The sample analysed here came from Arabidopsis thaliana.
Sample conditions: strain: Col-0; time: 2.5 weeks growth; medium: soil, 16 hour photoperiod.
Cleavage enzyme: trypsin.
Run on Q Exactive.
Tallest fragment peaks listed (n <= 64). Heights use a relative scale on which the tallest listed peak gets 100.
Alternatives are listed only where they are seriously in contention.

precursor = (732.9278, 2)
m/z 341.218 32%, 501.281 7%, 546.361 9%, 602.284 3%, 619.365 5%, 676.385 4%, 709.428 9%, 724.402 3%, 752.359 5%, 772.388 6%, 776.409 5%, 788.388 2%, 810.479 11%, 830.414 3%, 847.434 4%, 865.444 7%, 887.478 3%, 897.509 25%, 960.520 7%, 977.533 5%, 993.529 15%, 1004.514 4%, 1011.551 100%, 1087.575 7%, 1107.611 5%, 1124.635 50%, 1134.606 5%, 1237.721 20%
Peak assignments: 341.218 [b3], 546.361 [y4], 619.365 [y10 2+], 676.385 [y11 2+], 709.428 [y5], 810.479 [y6], 897.509 [y7], 1011.551 [y8], 1087.575 [b9-NH3], 1107.611 [y9-NH3], 1124.635 [y9], 1237.721 [y10]
Call: LNLINSTYK[Carbamidomethyl]TLK (prob. 0.65)